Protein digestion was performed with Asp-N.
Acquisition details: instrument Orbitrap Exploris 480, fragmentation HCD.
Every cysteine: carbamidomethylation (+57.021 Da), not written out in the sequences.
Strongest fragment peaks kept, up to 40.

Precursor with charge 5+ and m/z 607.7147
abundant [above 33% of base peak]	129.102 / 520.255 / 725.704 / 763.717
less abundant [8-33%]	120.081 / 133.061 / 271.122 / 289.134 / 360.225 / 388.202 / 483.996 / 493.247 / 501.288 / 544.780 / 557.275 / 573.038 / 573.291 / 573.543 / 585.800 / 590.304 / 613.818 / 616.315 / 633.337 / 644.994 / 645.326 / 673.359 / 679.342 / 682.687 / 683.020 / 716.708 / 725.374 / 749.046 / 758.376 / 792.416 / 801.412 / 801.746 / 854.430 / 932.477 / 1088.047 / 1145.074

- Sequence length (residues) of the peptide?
  Length: 25 residues.

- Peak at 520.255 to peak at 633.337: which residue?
  Difference 113.082, in line with leucine or isoleucine (L/I) (residue mass 113.084).

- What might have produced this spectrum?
  DKADRVYHQLMGHRPQLENLLCKVN
Estimated probability: 98%
Other contenders: nothing close

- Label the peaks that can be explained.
  y1 (133.061); internal CK (289.134); y3 (360.225); internal CKV (388.202); b8 2+ (493.247); internal LCKV (501.288); y4 (520.255); b9 2+ (557.275); b10 2+ (613.818); y5-NH3 (616.315); y5 (633.337); b16 3+ (644.994); b16 3+ iso1 (645.326); b11 2+ (679.342); b17 3+ (682.687); b17 3+ iso1 (683.020); b18 3+ (725.704); b19 3+ (763.717); b20 3+ (801.412); b20 3+ iso1 (801.746); b14 2+ (854.430); b18 2+ (1088.047); b19 2+ (1145.074)